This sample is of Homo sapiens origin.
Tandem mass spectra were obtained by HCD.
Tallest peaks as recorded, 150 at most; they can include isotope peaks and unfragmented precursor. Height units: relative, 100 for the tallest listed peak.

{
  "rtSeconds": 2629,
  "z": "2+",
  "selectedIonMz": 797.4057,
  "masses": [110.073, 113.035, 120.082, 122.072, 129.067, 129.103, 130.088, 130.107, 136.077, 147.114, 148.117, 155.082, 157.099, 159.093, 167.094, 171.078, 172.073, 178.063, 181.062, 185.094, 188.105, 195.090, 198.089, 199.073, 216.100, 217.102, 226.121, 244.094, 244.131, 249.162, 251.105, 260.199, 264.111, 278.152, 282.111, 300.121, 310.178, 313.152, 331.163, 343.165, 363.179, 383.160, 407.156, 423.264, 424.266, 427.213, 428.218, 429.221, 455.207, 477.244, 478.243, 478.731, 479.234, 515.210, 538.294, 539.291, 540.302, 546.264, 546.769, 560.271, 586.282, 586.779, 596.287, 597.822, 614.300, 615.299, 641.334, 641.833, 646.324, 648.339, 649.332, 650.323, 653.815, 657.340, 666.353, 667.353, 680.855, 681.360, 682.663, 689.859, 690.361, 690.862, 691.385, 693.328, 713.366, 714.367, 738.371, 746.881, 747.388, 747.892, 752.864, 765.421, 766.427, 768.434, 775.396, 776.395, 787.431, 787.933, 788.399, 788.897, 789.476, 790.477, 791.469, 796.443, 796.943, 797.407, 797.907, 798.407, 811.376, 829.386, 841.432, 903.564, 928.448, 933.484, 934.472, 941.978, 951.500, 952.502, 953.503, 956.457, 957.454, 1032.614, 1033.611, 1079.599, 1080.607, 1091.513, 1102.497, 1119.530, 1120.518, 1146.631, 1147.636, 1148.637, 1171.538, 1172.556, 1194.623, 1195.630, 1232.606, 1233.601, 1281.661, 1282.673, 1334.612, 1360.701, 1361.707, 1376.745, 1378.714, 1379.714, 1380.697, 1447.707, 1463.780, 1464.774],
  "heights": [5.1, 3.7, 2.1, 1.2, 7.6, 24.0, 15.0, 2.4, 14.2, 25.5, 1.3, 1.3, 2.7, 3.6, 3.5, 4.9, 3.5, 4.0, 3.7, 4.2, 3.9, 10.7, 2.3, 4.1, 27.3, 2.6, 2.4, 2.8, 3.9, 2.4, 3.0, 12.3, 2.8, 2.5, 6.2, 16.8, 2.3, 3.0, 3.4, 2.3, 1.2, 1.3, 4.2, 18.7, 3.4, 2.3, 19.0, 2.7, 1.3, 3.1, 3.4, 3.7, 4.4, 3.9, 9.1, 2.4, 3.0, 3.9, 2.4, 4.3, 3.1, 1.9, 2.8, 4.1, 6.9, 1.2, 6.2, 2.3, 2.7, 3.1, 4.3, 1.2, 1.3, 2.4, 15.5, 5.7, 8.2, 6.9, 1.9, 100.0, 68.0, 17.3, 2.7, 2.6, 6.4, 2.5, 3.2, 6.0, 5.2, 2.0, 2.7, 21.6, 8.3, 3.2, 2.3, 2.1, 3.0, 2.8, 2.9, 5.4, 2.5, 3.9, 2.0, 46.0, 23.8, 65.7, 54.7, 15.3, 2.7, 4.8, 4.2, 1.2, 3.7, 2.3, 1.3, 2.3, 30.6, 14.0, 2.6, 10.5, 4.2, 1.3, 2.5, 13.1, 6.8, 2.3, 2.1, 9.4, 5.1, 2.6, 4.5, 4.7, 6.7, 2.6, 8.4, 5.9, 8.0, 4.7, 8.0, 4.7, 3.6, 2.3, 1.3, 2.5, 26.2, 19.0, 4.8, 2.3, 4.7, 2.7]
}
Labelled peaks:
ion	m/z
y11++	689.859
y11++ iso1	690.361
precursor++	797.407
precursor++ iso1	797.907
y7	951.500
b2	216.100
y11	1378.714
y1	147.114
y1-H2O	129.103
y6	765.421
y11 iso1	1379.714
internal-PSDK	428.218
y3	423.264
y11++ iso2	690.862
internal-PSD	300.121
y5	666.353
precursor++ iso2	798.407
y1-NH3	130.088
imm. Y	136.077
y7 iso1	952.502
y8	1079.599
y2	260.199
y4	538.294
y9	1194.623
y6 iso1	766.427
y11-H2O++	680.855
y10	1281.661
y11-H2O++ iso1	681.360
internal-PSDKW	614.300
y8 iso1	1080.607
b10	1171.538
internal-PSDKWV	713.366
internal-PSD-H2O	282.111
y10++	641.334
y12++	746.881
y9 iso1	1195.630
y5 iso1	667.353
precursor-NH3++	788.897
y12++ iso1	747.388
b7	829.386
y10 iso1	1282.673
y5-NH3	649.332
internal-PS	185.094
internal-QDY	407.156
b2-NH3	199.073
y9++	597.822
a2	188.105
b5	515.210
internal-DK	244.131
b11	1334.612
imm. W	159.093
internal-SDK	331.163
y3 iso1	424.266
y12-NH3++	738.371
b10++	586.282
y5-H2O	648.339
y8++	540.302
b3	313.152
precursor-H2O++	788.399
internal-QD	244.094
b7-H2O	811.376
internal-PSDK iso1	429.221
internal-PS-CO	157.099
y7 iso2	953.503
b2 iso1	217.102
internal-PSDKWV iso1	714.367
y1-H2O iso1	130.107
internal-VQD	343.165
y10++ iso1	641.833
y7-H2O	933.484
b2-H2O	198.089
y11-H2O	1360.701
b12	1447.707
y12++ iso2	747.892
b10++ iso1	586.779
y1 iso1	148.117
y7-NH3	934.472
y11-H2O iso1	1361.707
b4-NH3	383.160
internal-PSDKW iso1	615.299
Top hit: TNPSDKWVQDYIK
Match confidence: 0.99
Error: +8.4 ppm
Share of listed intensity explained: 74%
Backbone bonds with an ion: 12 of 12
Organism: Homo sapiens
Neutral mass: 1592.797 Da